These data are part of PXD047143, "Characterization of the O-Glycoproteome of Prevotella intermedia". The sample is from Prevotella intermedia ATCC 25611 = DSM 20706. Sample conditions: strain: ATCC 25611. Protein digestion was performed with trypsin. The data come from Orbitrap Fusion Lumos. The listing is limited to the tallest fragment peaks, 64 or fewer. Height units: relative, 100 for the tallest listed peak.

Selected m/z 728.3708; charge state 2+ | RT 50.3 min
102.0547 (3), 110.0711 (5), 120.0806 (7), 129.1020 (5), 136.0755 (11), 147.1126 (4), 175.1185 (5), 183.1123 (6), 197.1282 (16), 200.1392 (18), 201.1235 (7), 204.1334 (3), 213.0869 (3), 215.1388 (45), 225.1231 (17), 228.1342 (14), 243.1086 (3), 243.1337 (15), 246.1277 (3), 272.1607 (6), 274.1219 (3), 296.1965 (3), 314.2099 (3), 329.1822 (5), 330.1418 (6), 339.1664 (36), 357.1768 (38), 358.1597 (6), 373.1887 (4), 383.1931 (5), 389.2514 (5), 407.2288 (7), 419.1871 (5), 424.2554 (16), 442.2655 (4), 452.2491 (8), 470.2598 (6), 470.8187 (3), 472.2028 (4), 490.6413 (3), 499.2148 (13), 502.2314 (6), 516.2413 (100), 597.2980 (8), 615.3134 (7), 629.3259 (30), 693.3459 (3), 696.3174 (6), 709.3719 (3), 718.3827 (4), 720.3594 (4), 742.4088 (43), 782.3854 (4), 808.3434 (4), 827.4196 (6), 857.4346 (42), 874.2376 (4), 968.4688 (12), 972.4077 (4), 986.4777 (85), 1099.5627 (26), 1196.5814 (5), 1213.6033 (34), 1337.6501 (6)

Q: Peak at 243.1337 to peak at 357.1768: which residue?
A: Delta = 114.0431; match: asparagine (N) (residue mass 114.0429).

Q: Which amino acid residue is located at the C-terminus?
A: Residue: glutamate (E).

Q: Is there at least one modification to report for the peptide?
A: No, nothing to report.

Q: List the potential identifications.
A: EINIEDLLPRDE
Estimated confidence: 99%

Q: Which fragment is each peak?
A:
a1+ 102.0547
internal IN-CO 200.1392
a2+ 215.1388
b2-H2O+ 225.1231
internal IN 228.1342
b2+ 243.1337
a3+ 329.1822
b3-H2O+ 339.1664
b3+ 357.1768
internal IED 358.1597
y3+ 419.1871
a4+ 442.2655
b4-H2O+ 452.2491
b4+ 470.2598
internal NIED 472.2028
y4-NH3+ 499.2148
y4+ 516.2413
y5+ 629.3259
b6-H2O+ 696.3174
y6+ 742.4088
b7+ 827.4196
y7+ 857.4346
y8-H2O+ 968.4688
y8+ 986.4777
y9+ 1099.5627
y10-NH3+ 1196.5814
y10+ 1213.6033

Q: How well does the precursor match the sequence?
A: Calculation gives m/z 728.3699, hence an error of +1.2 ppm.

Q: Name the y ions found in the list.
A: y3, y4, y5, y6, y7, y8, y9 and y10.

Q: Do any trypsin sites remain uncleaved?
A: The chain stayed uncut after R10, which makes 1.

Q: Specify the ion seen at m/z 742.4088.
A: The identity of the m/z 742.4088 peak is y6+: the last 6 residues (LLPRDE), charge 1+.